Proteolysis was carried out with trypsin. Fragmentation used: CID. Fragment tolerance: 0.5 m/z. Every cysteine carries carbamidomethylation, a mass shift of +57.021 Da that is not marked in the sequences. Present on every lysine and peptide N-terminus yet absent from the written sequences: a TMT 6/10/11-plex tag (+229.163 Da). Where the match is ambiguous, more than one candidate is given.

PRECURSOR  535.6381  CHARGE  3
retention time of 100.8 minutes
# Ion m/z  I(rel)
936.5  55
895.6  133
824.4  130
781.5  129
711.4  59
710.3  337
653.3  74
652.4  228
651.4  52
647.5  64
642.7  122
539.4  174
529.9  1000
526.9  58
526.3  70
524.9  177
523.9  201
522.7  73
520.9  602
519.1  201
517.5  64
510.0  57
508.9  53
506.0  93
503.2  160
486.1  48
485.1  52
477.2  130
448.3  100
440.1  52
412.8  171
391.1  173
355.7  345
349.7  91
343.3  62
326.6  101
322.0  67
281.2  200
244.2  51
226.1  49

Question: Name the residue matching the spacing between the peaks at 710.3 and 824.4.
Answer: The step is 114.1; asparagine (N) has residue mass 114.0 and matches it.

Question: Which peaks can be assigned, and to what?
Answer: 322.0: y2; 710.3: y5; 355.7: y5²⁺; 824.4: y6; 412.8: y6²⁺; 477.2: y7²⁺; 343.3: b1; 539.4: b3; 652.4: b4; 781.5: b5; 391.1: b5²⁺; 895.6: b6; 448.3: b6²⁺; 642.7: b9²⁺; 936.5: y7-NH3; 529.9: precursor-H2O³⁺; 653.3: b4 isotope; 711.4: y5 isotope

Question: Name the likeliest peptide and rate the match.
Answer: IPVIENPQYFR [0.99]

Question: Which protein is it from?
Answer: NT-3 growth factor receptor (NTRK3, Q16288, Homo sapiens), residues 508 to 518 (other genes whose proteins hold it: 1).

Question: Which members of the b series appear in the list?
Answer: b1, b3, b4, b5, b6 and b9.

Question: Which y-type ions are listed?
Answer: y2, y5, y6 and y7.